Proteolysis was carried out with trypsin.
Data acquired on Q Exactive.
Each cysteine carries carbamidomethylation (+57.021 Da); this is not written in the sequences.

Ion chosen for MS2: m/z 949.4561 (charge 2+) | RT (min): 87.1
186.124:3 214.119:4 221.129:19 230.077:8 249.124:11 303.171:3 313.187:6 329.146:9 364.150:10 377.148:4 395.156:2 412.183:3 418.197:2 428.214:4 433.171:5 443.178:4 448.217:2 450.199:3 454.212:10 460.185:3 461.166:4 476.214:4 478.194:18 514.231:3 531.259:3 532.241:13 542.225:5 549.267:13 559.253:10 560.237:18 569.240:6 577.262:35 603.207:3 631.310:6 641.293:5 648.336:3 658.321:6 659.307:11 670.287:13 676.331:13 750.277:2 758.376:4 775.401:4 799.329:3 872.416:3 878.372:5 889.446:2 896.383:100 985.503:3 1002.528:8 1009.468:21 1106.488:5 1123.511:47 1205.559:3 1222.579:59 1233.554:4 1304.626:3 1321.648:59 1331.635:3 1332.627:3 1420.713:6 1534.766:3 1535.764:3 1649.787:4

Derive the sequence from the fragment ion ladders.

Precursor at m/z 949.4561 and 2+, hence neutral mass 1896.898 Da.

The y series is read from the C-terminus and starts from water plus a proton (19.018):
y 454.212: +435.194 = residues not identified by this step
y 569.240: +115.028 = D
y 670.287: +101.047 = T
y 799.329: +129.042 = E
y 896.383: +97.054 = P
y 1009.468: +113.085 = L/I
y 1123.511: +114.043 = N
y 1222.579: +99.068 = V
y 1321.648: +99.069 = V
y 1420.713: +99.065 = V
y 1534.766: +114.053 = N
y 1649.787: +115.021 = D
From the last y ion to the intact peptide (MH+): 248.12 = possibly F + T

The b series is read from the N-terminus and starts from a proton (1.007):
b2 249.124: +248.117 = possibly F + T
b3 364.150: +115.026 = D
b4 478.194: +114.044 = N
b5 577.262: +99.068 = V
b6 676.331: +99.069 = V
b7 775.401: +99.070 = V
b8 889.446: +114.045 = N
b9 1002.528: +113.082 = L/I

Partial sequence: <gap 248.117>DNVVVNLPETD<gap 435.194>. L stands for leucine or isoleucine, which have the same mass.

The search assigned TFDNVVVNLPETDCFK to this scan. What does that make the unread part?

248.117 Da is TF, whose residues add up to 248.116.
435.194 Da is C(+57.02)FK, whose residues add up to 435.194.
Total: 1896.893 Da calculated, 1896.898 Da from the precursor.

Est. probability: 0.99
Peaks accounted for: y3 +CFK (454.212); y4 +D (569.240); y5 +T (670.287); y6 +E (799.329); y7 +P (896.383); y8 +L (1009.468); y9 +N (1123.511); y10 +V (1222.579); y11 +V (1321.648); y12 +V (1420.713); y13 +N (1534.766); y14 +D (1649.787); b2 +TF (249.124); b3 +D (364.150); b4 +N (478.194); b5 +V (577.262); b6 +V (676.331); b7 +V (775.401); b8 +N (889.446); b9 +L (1002.528); y7-H2O (878.372); y9-NH3 (1106.488); y10-NH3 (1205.559); y11-NH3 (1304.626); b4-H2O (460.185); b4-NH3 (461.166); b5-H2O (559.253); b5-NH3 (560.237); b6-H2O (658.321); b6-NH3 (659.307); b7-NH3 (758.376); b8-NH3 (872.416); b9-NH3 (985.503); a2 (221.129); a4 (450.199); a5 (549.267); a6 (648.336); int(NV-CO) (186.124); int(NV) (214.119); int(DN) (230.077); int(NVV) (313.187); int(DNV) (329.146); int(FDN) (377.148); int(DNVV) (428.214); int(PETD) (443.178); int(FDNV) (476.214); int(PETDC) (603.207); int(PETDCF) (750.277); y13 isotope (1535.764)